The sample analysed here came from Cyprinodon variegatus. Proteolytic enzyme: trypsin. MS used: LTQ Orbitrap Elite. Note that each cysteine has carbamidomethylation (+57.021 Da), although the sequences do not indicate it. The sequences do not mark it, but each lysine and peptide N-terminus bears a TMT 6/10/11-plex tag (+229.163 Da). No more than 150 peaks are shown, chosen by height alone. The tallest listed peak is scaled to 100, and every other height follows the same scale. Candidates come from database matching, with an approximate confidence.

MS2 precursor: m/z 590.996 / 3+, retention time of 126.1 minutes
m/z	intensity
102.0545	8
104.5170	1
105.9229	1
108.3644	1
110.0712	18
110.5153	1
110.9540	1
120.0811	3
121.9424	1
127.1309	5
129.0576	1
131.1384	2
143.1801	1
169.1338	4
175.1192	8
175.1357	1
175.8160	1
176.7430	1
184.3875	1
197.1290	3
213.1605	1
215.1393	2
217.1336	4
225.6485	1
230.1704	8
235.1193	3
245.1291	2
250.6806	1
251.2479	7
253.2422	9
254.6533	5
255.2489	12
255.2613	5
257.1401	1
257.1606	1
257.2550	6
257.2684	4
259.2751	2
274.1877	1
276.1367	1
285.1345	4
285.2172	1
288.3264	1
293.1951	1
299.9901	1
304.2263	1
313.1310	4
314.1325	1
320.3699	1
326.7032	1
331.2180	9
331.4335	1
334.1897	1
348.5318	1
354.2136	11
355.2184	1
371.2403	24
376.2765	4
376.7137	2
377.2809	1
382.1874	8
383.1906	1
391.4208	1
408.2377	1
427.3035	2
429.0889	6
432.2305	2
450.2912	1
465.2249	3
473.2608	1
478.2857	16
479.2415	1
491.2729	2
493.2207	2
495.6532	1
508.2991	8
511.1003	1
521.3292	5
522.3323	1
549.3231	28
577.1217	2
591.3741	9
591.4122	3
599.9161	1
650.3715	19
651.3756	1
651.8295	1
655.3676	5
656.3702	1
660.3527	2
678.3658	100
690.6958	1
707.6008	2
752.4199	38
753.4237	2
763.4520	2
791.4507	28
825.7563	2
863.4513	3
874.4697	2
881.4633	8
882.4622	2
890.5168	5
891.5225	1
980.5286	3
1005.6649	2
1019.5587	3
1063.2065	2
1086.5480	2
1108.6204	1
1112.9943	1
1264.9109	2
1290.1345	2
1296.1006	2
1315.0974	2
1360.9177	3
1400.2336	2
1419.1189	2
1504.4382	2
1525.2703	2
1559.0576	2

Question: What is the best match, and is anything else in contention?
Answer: {"TFAEIVEPFHPVR": "almost certain, 99%"}

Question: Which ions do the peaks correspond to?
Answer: b4 (678.37), y6 (752.42), b5 (791.45), b3 (549.32), y3 (371.24), a4 (650.37), immonium H (110.07), b2 (478.29), y3-NH3 (354.21), b1 (331.22), immonium E (102.05), y7 (881.46), internal-PFH (382.19), y4 (508.30), y1 (175.12), whole tag (230.17), y5 (655.37), b6 (890.52), a3 (521.33), y4++ (254.65), reporter (127.13), internal-FH (285.13), internal-PF-CO (217.13), internal-PV-CO (169.13), immonium F (120.08), y7-H2O (863.45), y8 (980.53), b7 (1019.56), internal-PV (197.13), internal-HP (235.12), y6++ (376.71), y7 iso1 (882.46), y6 iso1 (753.42), y7-H2O++ (432.23), a5 (763.45), b4-H2O (660.35), internal-PF (245.13), reporter (131.14), y4-NH3 (491.27), internal-FH-CO (257.14), internal-PFH iso1 (383.19), a2 (450.29), internal-HPV (334.19), y2-NH3 (257.16), y2 (274.19), internal-PFHP (479.24), internal-IV (213.16), y5 iso1 (656.37), y3-NH3 iso1 (355.22), a3 iso1 (522.33), b6 iso1 (891.52), a4 iso1 (651.38)

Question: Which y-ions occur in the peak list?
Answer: y1, y2, y3, y4, y5, y6, y7 and y8.